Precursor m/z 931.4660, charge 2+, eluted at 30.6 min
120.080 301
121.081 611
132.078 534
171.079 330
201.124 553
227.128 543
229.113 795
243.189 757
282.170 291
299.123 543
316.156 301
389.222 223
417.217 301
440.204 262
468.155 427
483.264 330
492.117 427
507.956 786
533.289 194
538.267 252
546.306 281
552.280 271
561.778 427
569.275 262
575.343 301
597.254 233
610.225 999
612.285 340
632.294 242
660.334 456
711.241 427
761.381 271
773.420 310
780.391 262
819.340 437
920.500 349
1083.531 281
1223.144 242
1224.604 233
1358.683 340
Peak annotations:
y4	546.306
y5 +N	660.334
y6 +L	773.420
y7 +F	920.500
y8 +Y	1083.531
y10 +FQ	1358.683
b2 +VE	229.113
b3 +S	316.156
a2	201.124
YFLN internal	538.267
QYFL internal	552.280
imm F	120.080
Peptide matches:
#1 VESTSFQYFLNWVNK (prob. 90%)
PTMs: none | Chemical formula: C88H124N20O25 | Monoisotopic mass: 1860.9046 Da | Precursor error: +6.9 ppm | Share of listed intensity explained: 29% | Bond coverage: 8 of 14 | Observed mass: 1860.917 Da | Cleavage: one end was not made by the enzyme | Order not fixed by the main ion series: V1-E2, T4-S5, F6-Q7, W12-K15

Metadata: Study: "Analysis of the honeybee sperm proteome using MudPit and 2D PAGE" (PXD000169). Species sampled: Apis mellifera. Experimental condition: material: sperm; time: adult male, 2-3 weeks after emergence; method: MudPIT, strong cation exchange then C18, Agilent QTOF. enzyme=trypsin.